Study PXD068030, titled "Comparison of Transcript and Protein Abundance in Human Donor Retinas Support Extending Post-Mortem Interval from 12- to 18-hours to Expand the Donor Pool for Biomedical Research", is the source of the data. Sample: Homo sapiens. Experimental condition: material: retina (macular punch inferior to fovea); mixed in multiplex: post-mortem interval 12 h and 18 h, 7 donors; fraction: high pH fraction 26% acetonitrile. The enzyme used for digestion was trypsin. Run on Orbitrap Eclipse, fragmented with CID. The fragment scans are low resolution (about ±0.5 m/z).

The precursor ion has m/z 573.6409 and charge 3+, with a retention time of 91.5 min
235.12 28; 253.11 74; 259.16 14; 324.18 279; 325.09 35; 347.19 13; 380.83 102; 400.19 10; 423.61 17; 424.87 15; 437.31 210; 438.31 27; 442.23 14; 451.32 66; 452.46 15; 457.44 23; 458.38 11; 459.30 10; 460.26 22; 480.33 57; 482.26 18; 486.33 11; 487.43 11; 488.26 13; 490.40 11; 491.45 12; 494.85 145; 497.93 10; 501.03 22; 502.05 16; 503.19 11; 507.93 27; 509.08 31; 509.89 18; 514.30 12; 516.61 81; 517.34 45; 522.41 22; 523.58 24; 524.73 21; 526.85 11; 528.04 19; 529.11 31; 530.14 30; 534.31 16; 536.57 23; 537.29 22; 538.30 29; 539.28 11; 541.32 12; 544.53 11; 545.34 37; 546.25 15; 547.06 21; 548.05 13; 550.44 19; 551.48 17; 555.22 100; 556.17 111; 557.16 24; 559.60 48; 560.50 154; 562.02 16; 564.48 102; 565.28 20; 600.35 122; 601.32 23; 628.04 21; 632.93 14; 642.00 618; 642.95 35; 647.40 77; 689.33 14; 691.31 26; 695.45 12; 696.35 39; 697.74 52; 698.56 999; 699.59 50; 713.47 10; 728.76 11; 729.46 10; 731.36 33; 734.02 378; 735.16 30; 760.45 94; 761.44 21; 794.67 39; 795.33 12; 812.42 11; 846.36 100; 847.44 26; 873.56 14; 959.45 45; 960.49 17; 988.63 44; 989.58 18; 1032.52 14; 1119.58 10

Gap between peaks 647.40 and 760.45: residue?
Observed difference: 113.05. Matching residue: leucine or isoleucine (L/I). Residue mass: 113.08.

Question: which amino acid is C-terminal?
That is histidine (H).

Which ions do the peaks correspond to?
y2-H2O = 235.12, y2 = 253.11, y3 = 324.18, b4(2+) = 380.83, y4 = 437.31, y4 isotope = 438.31, y8(2+) = 480.33, b6(2+) = 494.85, b2-NH3 = 517.34, b7(2+) = 560.50, y5 = 600.35, y5 isotope = 601.32, b8(2+) = 642.00, b3 = 647.40, b9(2+) = 698.56, y6 = 731.36, b10(2+) = 734.02, b4 = 760.45, b4 isotope = 761.44, y7 = 846.36, y7 isotope = 847.44, y8 = 959.45, y8 isotope = 960.49, b6 = 988.63, b6 isotope = 989.58

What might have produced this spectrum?
1) (+304.21)-DNLLLDMYLAPH, 99%

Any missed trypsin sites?
The peptide contains none.

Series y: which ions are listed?
y2, y3, y4, y5, y6, y7 and y8.